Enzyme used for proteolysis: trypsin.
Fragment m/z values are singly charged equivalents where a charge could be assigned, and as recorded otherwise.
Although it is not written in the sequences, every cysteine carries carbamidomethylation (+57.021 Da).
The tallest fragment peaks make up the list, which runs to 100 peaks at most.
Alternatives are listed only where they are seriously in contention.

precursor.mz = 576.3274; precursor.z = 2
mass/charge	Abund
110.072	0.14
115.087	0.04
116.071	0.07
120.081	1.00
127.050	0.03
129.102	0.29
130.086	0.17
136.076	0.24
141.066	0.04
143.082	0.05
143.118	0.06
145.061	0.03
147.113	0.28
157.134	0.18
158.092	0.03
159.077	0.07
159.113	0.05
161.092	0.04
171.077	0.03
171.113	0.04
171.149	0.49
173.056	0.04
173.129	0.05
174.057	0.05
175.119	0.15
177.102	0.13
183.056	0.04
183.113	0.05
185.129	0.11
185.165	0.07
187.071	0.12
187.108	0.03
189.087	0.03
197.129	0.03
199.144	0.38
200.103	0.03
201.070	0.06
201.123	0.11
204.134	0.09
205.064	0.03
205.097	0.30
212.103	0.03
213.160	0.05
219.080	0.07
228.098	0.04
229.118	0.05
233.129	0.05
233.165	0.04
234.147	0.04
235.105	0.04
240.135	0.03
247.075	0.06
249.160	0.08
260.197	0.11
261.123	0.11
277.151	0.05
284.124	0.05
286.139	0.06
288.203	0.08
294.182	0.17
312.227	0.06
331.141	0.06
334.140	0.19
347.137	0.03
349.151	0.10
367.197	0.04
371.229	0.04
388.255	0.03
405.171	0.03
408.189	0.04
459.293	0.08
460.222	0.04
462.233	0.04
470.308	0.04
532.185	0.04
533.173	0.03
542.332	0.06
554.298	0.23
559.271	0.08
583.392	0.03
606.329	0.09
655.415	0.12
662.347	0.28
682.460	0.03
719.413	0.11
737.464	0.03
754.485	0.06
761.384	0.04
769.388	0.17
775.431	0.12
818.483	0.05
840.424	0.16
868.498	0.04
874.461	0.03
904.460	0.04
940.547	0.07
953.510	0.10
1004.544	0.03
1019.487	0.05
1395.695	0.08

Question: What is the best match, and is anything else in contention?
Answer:
1. VVLAAGSPYFK, 99%

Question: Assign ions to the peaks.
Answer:
y1	147.113
y2	294.182
y4	554.298
y7	769.388
y8	840.424
y9	953.510
b2	199.144
b3	312.227
y1-H2O	129.102
y1-NH3	130.086
a2	171.149
internal AAG	200.103
internal PYF	408.189
imm(F)	120.081
imm(Y)	136.076

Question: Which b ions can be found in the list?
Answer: b2 and b3.

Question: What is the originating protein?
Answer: Kelch-like protein diablo (LOC118261881, A0A9R0E2V5, Spodoptera frugiperda), residues 98 to 108 (not unique: other genes encoding it, 2).

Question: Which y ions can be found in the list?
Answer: y1, y2, y4, y7, y8 and y9.